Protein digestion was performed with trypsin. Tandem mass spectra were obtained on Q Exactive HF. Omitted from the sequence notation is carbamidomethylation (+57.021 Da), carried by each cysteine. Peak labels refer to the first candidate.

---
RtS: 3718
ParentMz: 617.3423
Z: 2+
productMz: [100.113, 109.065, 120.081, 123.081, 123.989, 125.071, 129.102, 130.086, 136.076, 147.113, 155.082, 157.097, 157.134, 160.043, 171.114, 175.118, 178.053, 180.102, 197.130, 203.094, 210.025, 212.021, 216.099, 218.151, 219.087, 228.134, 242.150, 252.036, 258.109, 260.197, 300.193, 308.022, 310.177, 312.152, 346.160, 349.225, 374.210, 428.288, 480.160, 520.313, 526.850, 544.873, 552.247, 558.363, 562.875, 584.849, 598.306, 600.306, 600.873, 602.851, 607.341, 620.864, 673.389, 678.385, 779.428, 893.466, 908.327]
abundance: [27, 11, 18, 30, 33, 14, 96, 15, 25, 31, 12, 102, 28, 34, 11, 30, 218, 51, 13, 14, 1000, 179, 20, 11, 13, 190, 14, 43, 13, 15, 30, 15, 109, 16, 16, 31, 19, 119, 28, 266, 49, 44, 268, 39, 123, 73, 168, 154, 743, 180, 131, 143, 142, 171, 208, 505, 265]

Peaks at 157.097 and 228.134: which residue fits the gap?
The gap comes to 71.037. The residue that fits is alanine (A), residue mass 71.037.

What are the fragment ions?
147.11 y(1) +K
310.18 y(2) +Y
520.31 y(4) +PI
607.34 y(5) +S
678.39 y(6) +A
779.43 y(7) +T
893.47 y(8) +N
157.10 b(2) +GV
228.13 b(3) +A
130.09 y(1)-NH3
129.10 a(2)
374.21 int(PIY)
136.08 immonium Y

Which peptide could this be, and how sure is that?
GVALNTASPIYK
Certainty: 0.90
Not ruled out: none